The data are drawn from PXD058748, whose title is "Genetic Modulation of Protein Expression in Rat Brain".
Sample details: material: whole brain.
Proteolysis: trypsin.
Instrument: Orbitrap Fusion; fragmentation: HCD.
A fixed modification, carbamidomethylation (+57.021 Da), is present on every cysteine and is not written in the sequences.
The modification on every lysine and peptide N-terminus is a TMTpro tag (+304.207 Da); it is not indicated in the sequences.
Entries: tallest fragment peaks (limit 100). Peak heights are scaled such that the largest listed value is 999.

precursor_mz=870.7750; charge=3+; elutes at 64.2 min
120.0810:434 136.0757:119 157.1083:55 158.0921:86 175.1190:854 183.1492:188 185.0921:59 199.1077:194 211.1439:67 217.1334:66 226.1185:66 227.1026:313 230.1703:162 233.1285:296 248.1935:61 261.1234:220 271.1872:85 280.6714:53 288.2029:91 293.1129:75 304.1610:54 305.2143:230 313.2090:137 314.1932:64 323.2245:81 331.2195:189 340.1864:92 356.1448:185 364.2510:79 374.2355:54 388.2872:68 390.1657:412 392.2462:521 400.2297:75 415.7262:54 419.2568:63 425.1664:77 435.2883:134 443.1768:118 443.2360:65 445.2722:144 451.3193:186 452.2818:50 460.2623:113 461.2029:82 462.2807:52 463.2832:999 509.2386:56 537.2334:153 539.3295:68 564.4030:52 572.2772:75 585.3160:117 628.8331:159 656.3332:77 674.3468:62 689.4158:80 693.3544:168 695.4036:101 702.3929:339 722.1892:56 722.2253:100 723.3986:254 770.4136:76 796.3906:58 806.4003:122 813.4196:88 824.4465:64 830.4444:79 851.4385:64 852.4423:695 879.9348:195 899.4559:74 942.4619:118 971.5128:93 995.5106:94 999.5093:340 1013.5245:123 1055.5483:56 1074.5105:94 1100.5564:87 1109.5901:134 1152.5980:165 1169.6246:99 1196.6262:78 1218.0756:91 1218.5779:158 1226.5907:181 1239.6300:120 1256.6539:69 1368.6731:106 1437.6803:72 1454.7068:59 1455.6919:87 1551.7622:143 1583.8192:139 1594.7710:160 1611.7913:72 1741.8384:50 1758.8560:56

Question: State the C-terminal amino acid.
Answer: The residue is arginine (R).

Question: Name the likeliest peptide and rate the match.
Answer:
- SAPYEFPEESPIEQLEERR (confident)

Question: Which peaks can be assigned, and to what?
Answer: 175.1190 = y1, 331.2195 = y2, 460.2623 = y3, 702.3929 = y5, 830.4444 = y6, 415.7262 = y6^2, 1169.6246 = y9, 585.3160 = y9^2, 1256.6539 = y10, 628.8331 = y10^2, 693.3544 = y11^2, 1611.7913 = y13, 806.4003 = y13^2, 1758.8560 = y14, 879.9348 = y14^2, 1074.5105 = y17^2, 392.2462 = b1, 463.2832 = b2, 723.3986 = b4, 852.4423 = b5, 999.5093 = b6, 157.1083 = y1-H2O, 158.0921 = y1-NH3, 313.2090 = y2-H2O, 314.1932 = y2-NH3, 443.2360 = y3-NH3, 572.2772 = y4-NH3, 813.4196 = y6-NH3, 942.4619 = y7-NH3, 1055.5483 = y8-NH3, 1152.5980 = y9-NH3, 1239.6300 = y10-NH3, 1368.6731 = y11-NH3, 1594.7710 = y13-NH3, 1741.8384 = y14-NH3, 445.2722 = b2-H2O, 364.2510 = a1, 435.2883 = a2, 695.4036 = a4, 824.4465 = a5, 971.5128 = a6, 183.1492 = internal PI-CO, 185.0921 = internal SP, 199.1077 = internal PE-CO, 211.1439 = internal PI, 227.1026 = internal PE, 233.1285 = internal PY-CO, 261.1234 = internal PY, 293.1129 = internal YE, 340.1864 = internal PIE, 356.1448 = internal PEE, 390.1657 = internal PYE, 443.1768 = internal PEES, 461.2029 = internal APYE, 537.2334 = internal PYEF, 120.0810 = imm(F), 136.0757 = imm(Y), 305.2143 = tag ion

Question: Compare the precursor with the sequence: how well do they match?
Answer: The computed m/z is 870.7717; the error is therefore +3.7 ppm.